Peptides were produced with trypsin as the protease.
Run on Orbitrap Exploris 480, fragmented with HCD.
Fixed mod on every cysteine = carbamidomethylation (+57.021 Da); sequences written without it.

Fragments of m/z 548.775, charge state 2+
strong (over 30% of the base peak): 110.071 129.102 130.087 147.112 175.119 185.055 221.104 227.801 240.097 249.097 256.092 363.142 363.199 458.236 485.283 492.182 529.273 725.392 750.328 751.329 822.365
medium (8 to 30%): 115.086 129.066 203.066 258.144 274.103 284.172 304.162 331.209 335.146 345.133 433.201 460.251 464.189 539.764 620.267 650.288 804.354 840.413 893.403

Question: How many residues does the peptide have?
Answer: 10 residues.

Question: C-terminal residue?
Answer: K = lysine.

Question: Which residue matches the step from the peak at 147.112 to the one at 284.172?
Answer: The gap equals 137.060 and corresponds to histidine (H), which has a residue mass of 137.059.

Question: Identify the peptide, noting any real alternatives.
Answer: QQDPVASSHK
ID confidence: confident, 99%

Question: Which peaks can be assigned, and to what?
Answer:
H immonium 110.071
y1-18 129.102
y1-17 130.087
y1 147.112
b2-17 240.097
internal-VAS 258.144
y2 284.172
y7^2+ 363.199
y4 458.236
y5 529.273
p-18^2+ 539.764
y7 725.392
y8 840.413

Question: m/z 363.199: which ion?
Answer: The annotation at m/z 363.199 is y7^2+, which stands for the last 7 residues (PVASSHK), charge 2+.

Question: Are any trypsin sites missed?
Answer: None were missed.

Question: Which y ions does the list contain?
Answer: y1, y2, y4, y5, y7 and y8.